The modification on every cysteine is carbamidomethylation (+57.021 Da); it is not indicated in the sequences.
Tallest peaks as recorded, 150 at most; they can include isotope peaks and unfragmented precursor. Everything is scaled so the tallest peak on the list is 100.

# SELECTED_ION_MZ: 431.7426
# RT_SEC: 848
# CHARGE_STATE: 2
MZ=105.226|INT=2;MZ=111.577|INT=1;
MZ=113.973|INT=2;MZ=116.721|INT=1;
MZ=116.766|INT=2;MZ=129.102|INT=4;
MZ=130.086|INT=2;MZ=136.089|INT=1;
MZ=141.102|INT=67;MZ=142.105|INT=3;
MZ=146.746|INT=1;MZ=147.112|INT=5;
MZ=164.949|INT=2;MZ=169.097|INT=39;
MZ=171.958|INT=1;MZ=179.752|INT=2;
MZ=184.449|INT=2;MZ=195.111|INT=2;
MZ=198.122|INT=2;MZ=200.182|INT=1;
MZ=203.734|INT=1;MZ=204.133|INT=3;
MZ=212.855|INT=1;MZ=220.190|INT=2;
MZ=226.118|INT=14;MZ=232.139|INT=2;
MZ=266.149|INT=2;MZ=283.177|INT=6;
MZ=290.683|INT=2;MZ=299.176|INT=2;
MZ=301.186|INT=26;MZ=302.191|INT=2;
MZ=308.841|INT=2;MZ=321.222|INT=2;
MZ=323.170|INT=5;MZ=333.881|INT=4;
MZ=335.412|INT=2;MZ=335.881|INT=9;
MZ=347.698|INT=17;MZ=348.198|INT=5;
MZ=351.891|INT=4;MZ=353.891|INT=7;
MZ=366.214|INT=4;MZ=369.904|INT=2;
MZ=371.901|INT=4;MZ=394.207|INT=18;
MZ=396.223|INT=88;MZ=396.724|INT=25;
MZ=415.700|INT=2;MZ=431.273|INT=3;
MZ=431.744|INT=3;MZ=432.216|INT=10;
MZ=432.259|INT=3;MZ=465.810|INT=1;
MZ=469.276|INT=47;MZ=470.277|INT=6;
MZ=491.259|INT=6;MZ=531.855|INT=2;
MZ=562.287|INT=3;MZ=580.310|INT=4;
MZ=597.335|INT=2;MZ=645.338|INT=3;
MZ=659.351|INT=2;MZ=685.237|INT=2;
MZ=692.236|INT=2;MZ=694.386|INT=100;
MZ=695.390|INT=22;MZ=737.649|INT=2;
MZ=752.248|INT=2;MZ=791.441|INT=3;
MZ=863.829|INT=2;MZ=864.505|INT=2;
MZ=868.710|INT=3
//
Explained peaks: 694.386 -> y7 | 396.223 -> y8²⁺ | 141.102 -> a2 | 469.276 -> y5 | 169.097 -> b2 | 301.186 -> y3 | 396.724 -> y8²⁺ iso1 | 695.390 -> y7 iso1 | 394.207 -> b4 | 347.698 -> y7²⁺ | 226.118 -> PQ internal | 491.259 -> b5 | 470.277 -> y5 iso1 | 283.177 -> y3-H2O | 147.112 -> y1 | 348.198 -> y7²⁺ iso1 | 323.170 -> PPQ internal | 580.310 -> y6-NH3 | 129.102 -> y1-H2O | 366.214 -> a4 | 204.133 -> y2 | 431.744 -> prec²⁺ | 791.441 -> y8 | 142.105 -> a2 iso1 | 597.335 -> y6 | 195.111 -> PP internal | 266.149 -> b3 | 130.086 -> y1-NH3 | 659.351 -> b7 | 198.122 -> PQ-CO internal | 302.191 -> y3 iso1 | 299.176 -> y6²⁺
Likeliest peptide: APPQPAPGK
Confidence: 0.99
PTMs: none
Molecular formula: C39H63N11O11
Calculated mass: 861.4709 Da
Precursor mass error: -0.2 ppm
Share of listed intensity explained: 84%
Cleavages seen: 8 of 8
Protein: Cyclin-dependent kinase 12 (CDK12, Q9NYV4)
Taxon: Homo sapiens
Neutral mass: 861.471 Da
Stretches of unproven order: none

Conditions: Biological source: Homo sapiens. Fragment ions were generated by HCD.